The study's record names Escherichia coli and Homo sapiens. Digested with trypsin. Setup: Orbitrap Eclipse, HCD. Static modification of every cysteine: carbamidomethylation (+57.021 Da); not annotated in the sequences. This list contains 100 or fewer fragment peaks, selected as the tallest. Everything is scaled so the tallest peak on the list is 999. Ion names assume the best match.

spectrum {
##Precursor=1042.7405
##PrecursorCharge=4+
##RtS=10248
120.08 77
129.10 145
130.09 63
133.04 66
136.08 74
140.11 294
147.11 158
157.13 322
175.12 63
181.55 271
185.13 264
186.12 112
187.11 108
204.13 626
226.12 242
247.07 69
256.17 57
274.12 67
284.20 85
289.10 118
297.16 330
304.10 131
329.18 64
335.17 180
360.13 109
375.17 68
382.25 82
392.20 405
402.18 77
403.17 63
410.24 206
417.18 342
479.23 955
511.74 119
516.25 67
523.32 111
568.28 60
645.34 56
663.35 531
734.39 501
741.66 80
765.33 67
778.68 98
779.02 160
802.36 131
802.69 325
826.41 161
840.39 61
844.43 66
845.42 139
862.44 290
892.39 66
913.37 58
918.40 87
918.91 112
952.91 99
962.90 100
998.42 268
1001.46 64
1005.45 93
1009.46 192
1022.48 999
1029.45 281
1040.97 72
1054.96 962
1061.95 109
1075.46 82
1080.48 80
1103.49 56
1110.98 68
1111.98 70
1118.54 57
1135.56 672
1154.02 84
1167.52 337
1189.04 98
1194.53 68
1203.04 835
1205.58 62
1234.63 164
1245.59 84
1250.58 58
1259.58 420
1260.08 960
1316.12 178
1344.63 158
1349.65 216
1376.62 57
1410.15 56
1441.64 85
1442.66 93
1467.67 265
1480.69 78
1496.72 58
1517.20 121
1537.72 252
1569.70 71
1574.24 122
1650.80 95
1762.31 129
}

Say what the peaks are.
147.11 (y1 +K); 204.13 (y2 +G); 335.17 (y3 +M); 392.20 (y4 +G); 479.23 (y5 +S); 663.35 (y6 +K(+56.03)); 734.39 (y7 +A); 862.44 (y8 +Q); 1022.48 (y9 +C); 511.74 (y9++); 1135.56 (y10 +L); 568.28 (y10++); 1234.63 (y11 +V); 1349.65 (y12 +D); 1480.69 (y13 +M); 1537.72 (y14 +G); 1650.80 (y15 +L); 185.13 (b2 +AI); 284.20 (b3 +V); 892.39 (b8); 1029.45 (b9 +H); 1441.64 (b13); 1569.70 (b14 +Q); 918.40 (b16++ +HE); 998.42 (b17++ +C); 1054.96 (b18++ +I); 1103.49 (b19++ +P); 1167.52 (b20++ +Q); 778.68 (b20+++); 1203.04 (b21++ +A); 802.36 (b21+++); 1259.58 (b22++ +I); 1316.12 (b23++ +L); 1344.63 (b24++ +G); 1410.15 (b25++ +M); 1467.67 (b26++ +D); 1517.20 (b27++ +V); 129.10 (y1-H2O); 130.09 (y1-NH3); 186.12 (y2-H2O); 187.11 (y2-NH3); 375.17 (y4-NH3); 645.34 (y6-H2O); 844.43 (y8-H2O); 845.42 (y8-NH3); 1005.45 (y9-NH3); 1118.54 (y10-NH3); 1194.53 (b21-NH3++); 1250.58 (b22-H2O++); 157.13 (a2); 1001.46 (a9); 226.12 (int(PQ)); 247.07 (int(MD)); 256.17 (int(AK(+56.03))); 274.12 (int(CI)); 289.10 (int(CQ)); 297.16 (int(PQA)); 304.10 (int(GMD)); 329.18 (int(K(+56.03)SG)); 360.13 (int(CQA)); 402.18 (int(LCQ)); 403.17 (int(ECI)); 410.24 (int(IPQA)); 417.18 (int(LGMD)); 523.32 (int(PQAIL)); 120.08 (imm(F)); 133.04 (imm(C(cam))); 779.02 (b20+++ isotope); 802.69 (b21+++ isotope); 918.91 (b16++ isotope); 1260.08 (b22++ isotope); 1442.66 (b13 isotope)

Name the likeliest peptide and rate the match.
AIVDCGFEHPSEVQHECIPQAILGMDVLCQAK(+56.03)SGMGK (fairly confident)

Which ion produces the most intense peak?
m/z 1022.48, ion y9, the last 9 residues (CQAKSGMGK), charge 1+.

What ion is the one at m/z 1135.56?
The ion y10 accounts for m/z 1135.56: the last 10 residues (LCQAKSGMGK), charge 1+.

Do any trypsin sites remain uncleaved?
No site was missed.

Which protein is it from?
ATP-dependent RNA helicase DDX39A (DDX39A, O00148, Homo sapiens), residues 58 to 94; number of other genes with the same peptide: 1.